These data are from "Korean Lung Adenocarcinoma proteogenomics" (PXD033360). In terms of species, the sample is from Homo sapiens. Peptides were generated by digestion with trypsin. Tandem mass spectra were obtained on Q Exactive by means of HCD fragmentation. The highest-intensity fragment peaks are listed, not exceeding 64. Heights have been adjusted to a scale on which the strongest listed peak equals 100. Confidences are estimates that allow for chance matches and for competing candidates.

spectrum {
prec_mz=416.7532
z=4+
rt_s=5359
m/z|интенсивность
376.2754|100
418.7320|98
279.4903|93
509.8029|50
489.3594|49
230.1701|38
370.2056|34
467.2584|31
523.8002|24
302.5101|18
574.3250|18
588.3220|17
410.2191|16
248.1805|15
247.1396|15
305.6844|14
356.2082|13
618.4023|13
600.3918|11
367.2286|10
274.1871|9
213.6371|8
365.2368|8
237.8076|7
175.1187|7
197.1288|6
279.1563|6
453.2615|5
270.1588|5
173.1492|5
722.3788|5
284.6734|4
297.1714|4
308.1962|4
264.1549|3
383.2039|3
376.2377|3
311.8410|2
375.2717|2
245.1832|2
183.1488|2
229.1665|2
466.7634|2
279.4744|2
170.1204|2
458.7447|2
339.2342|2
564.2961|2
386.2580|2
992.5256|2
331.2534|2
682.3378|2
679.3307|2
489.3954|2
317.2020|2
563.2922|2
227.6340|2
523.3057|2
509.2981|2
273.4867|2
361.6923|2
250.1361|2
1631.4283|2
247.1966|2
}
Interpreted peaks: y1 +K(+229.16) = 376.28; y2 +L = 489.36; y2++ = 245.18; y3 +E = 618.40; b1 +(+229.16)-S = 317.20; b2++ +H = 227.63; b3++ +R = 305.68; b4++ +E = 370.21; b4+++ = 247.14; b5++ +P = 418.73; b5+++ = 279.49; b6++ +P = 467.26; b6+++ = 311.84; b7++ +L = 523.80; b8++ +E = 588.32; y3-H2O = 600.39; b3-NH3++ = 297.17; b4-NH3 = 722.38; b4-NH3++ = 361.69; b5-NH3++ = 410.22; b6-NH3++ = 458.74; int(PPL) = 308.20; int(REP) = 383.20; whole tag = 230.17
Putative IDs:
#1 (+229.16)-SHREPPLELK(+229.16) (prob. 99%)
Elemental formula: C69[13C]8H128N18[15N]2O20; Theoretical neutral mass: 1662.9823 Da; Precursor mass error: +0.8 ppm; Bond coverage: 9 of 9; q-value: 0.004; Species: Homo sapiens; Cleavage: one end was not made by the enzyme; Stretches of unproven order: none